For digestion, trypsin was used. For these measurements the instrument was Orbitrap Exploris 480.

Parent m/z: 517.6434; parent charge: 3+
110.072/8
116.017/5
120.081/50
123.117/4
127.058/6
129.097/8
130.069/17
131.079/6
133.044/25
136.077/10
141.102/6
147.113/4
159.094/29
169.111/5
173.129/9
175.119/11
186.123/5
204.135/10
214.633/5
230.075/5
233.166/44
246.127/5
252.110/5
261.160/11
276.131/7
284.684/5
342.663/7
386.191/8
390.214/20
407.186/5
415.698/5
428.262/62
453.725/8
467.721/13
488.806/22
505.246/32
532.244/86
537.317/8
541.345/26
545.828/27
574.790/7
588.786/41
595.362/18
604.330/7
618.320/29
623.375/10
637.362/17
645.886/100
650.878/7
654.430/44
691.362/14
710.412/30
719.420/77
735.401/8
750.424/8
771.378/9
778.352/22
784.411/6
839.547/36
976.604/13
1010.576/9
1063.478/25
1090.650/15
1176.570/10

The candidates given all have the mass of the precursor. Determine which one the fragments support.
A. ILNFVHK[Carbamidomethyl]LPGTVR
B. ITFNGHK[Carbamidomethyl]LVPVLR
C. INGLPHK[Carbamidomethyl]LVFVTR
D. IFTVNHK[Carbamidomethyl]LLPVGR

(D)

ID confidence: good, 90%
Assigned peaks:
mz,ion
175.12,y1
428.26,y4
214.63,y4^2+
541.35,y5
654.43,y6
839.55,y7
976.60,y8
488.81,y8^2+
1090.65,y9
545.83,y9^2+
595.36,y10^2+
645.89,y11^2+
719.42,y12^2+
261.16,b2
1010.58,b8
537.32,y9-NH3^2+
710.41,y12-H2O^2+
233.17,a2
252.11,int. NH
110.07,imm H
120.08,imm F